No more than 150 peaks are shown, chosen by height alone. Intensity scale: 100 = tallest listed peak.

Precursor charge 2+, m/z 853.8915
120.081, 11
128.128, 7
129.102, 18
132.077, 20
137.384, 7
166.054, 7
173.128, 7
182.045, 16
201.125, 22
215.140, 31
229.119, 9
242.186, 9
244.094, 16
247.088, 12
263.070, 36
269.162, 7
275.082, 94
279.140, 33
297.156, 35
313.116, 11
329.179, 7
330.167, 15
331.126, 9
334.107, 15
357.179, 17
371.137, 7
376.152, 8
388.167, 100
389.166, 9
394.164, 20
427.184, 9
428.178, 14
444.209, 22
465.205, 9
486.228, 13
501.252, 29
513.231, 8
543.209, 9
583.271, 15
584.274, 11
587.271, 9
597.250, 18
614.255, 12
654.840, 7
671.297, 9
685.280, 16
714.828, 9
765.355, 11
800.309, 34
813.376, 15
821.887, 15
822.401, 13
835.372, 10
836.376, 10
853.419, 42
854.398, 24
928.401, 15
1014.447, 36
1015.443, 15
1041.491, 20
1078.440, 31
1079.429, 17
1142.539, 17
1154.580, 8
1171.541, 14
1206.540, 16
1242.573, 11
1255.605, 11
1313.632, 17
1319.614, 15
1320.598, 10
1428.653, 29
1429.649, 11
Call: NC(+57.02)ILKPGGSEDAADM(+15.99)L
Est. probability: 0.99
Mods: carbamidomethylation on C2 and oxidation on M15
Calculated mass: 1705.7651 Da
Precursor mass error: +1.9 ppm
Share of listed intensity explained: 50%
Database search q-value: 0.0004
Taxon: Danio rerio
Cleavage: one end was not made by the enzyme
Order taken from the database: N1-C2, P6-D11, M15-L16
Fragment matches: 215.140 y2-CH4SO; 247.088 a2; 275.082 b2; 279.140 y2; 330.167 y3-CH4SO; 331.126 internal GGSE; 334.107 internal ADM(+15.99); 371.137 b3-NH3; 376.152 y3-H2O; 388.167 b3; 389.166 b3 isotope; 394.164 y3; 428.178 internal PGGSE; 465.205 y4; 501.252 b4; 543.209 internal PGGSED; 587.271 y6-CH4SO; 714.828 b14++; 1014.447 y11-CH4SO; 1015.443 y11-CH4SO isotope; 1078.440 y11; 1142.539 y12-CH4SO; 1171.541 b11; 1206.540 y12; 1242.573 b12; 1313.632 b13; 1319.614 y13; 1428.653 b14; 1429.649 b14 isotope

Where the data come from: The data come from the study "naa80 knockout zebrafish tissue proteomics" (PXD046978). Sample species: Danio rerio. Sample conditions: material: gut; genotype: wild type. The enzyme used for digestion was trypsin. Fragmentation: HCD; instrument: Orbitrap Exploris 480.